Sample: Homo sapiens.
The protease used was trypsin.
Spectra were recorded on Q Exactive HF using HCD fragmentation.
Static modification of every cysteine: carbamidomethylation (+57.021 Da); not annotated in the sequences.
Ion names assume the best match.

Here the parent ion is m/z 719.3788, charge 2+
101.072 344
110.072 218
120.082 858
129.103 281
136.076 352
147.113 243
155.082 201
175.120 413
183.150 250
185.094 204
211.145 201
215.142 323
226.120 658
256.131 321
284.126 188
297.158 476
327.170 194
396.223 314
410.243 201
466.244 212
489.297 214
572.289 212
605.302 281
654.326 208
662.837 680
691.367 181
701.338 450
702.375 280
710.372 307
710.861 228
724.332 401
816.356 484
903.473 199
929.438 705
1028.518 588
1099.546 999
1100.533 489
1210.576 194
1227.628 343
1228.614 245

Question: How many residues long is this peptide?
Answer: 12 residues.

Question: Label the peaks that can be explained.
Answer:
y1: 175.120
y4: 572.289
y5: 701.338
y6: 816.356
y7: 929.438
y8: 1028.518
y9: 1099.546
y10: 1227.628
y11^2+: 662.837
b2: 211.145
b4: 410.243
y10-NH3: 1210.576
y10-H2O^2+: 605.302
y11-NH3^2+: 654.326
a2: 183.150
parent-H2O^2+: 710.372
parent-NH3^2+: 710.861
internal-PQ: 226.120
internal-PQA: 297.158
immonium Q: 101.072
immonium F: 120.082
immonium Y: 136.076

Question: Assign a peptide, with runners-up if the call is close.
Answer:
1. IPQAVIDEFYSR, probability 99%

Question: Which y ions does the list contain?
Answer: y1, y4, y5, y6, y7, y8, y9, y10 and y11.

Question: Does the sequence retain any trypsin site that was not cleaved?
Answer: None.

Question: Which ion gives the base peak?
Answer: Ion y9 is the peak at m/z 1099.546: the last 9 residues (AVIDEFYSR), charge 1+.

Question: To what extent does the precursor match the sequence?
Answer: +9.1 ppm, based on a calculated m/z of 719.3723.